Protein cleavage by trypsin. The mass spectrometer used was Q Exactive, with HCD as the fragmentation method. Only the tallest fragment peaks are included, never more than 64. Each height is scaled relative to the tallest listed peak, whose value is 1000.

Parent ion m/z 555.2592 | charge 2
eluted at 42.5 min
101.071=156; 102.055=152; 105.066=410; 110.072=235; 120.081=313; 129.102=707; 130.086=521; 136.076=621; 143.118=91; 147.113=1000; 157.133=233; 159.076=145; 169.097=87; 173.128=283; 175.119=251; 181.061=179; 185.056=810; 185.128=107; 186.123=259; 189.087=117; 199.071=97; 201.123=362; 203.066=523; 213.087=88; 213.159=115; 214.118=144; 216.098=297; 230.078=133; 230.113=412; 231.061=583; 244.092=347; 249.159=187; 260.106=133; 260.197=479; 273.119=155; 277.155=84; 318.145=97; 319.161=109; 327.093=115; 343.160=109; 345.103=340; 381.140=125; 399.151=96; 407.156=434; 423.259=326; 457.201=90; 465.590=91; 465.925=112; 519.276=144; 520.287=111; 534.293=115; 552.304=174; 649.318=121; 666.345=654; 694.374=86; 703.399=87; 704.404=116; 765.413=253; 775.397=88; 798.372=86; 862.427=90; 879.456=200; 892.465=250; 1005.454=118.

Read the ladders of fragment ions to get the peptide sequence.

The precursor, m/z 555.2592 with charge state 2+, has neutral mass 1108.504 Da.

y series, C-terminal residue first, counted from water plus a proton (19.018):
y1 147.113: +128.095 = K
y2 260.197: +113.084 = L/I
y3 423.259: +163.062 = Y
y4 552.304: +129.045 = E
y5 666.345: +114.041 = N
y6 765.413: +99.068 = V
y7 879.456: +114.043 = N
From the final y ion to the whole peptide (MH+): 230.06 = perhaps D + D

Take a proton (1.007) as the start and read the b series from the N-terminus:
b2 231.061: +230.054 = perhaps D + D
b3 345.103: +114.042 = N

So far the sequence reads <gap 230.054>NVNEYLK, with masses in place of the unread parts. L is written for L/I.

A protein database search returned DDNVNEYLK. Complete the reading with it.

230.054 = DD (calculated 230.054)
Calculated mass 1108.504 Da; observed 1108.504 Da.

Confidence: 99%
Explained peaks:
immonium E	102.055
y1-18	129.102
y1-17	130.086
immonium Y	136.076
y1	147.113
a2	203.066
b2	231.061
y2	260.197
b3-18	327.093
internal-VNE	343.160
b3	345.103
internal-NEY	407.156
y3	423.259
internal-NVNE	457.201
y4-18	534.293
y4	552.304
y5-17	649.318
y5	666.345
y6	765.413
y7-17	862.427
y7	879.456